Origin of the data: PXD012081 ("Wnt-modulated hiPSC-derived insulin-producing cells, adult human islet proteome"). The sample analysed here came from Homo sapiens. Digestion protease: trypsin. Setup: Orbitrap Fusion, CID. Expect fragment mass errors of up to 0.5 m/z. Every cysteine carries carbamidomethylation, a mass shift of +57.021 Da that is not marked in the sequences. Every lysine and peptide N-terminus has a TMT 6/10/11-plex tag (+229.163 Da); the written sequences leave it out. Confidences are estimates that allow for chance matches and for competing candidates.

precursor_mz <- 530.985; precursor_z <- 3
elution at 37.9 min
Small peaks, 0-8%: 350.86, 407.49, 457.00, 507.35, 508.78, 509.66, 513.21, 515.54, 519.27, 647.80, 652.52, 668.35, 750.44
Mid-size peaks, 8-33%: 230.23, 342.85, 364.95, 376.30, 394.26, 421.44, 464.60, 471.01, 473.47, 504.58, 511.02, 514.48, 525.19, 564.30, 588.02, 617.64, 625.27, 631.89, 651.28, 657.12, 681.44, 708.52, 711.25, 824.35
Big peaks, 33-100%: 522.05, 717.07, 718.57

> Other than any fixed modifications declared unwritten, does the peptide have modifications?
None.

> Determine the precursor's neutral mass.
Applying (m/z − 1.00728) × 3 yields 1589.933 Da.

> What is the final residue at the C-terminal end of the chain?
Lysine, symbol K.

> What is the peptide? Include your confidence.
* VNREIVSGMK, 0.99

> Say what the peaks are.
b(4)++ (364.95), y(1) (376.30), b(5)++ (421.44), b(6)++ (471.01), y(2) (507.35), b(7)++ (514.48), parent-H2O+++ (525.19), y(3) (564.30), y(9)++ (631.89), y(4) (651.28), y(5) (750.44)